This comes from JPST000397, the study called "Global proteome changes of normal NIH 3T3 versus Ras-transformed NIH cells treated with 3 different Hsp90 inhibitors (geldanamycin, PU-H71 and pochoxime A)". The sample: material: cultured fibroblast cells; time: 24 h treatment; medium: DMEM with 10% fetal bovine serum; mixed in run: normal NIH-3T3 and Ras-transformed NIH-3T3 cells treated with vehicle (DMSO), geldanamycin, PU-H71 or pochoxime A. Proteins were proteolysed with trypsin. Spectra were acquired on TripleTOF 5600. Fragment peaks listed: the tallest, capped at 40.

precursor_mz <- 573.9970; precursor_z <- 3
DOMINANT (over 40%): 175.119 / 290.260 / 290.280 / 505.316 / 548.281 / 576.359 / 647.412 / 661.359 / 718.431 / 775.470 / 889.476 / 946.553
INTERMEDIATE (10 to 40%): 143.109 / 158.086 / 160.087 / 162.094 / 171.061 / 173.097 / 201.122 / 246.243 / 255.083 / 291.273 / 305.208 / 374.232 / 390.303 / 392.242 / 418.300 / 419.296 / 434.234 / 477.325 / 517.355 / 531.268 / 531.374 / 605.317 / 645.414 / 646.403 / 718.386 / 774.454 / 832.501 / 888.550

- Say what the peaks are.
  y1+ = 175.12; b1+ = 392.24; y4+ = 434.23; a2+ = 477.33; y5+ = 548.28; b3+ = 576.36; b4+ = 647.41; y6+ = 661.36; b5+ = 718.43; y7+ = 774.45; y8+ = 889.48; b7+ = 946.55

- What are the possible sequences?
  1. (itraq8)-SLAAALDILNSATR, probability 99%

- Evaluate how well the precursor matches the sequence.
  The computed m/z is 574.0017; the error is therefore -8.2 ppm.

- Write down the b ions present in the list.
  b1, b3, b4, b5 and b7.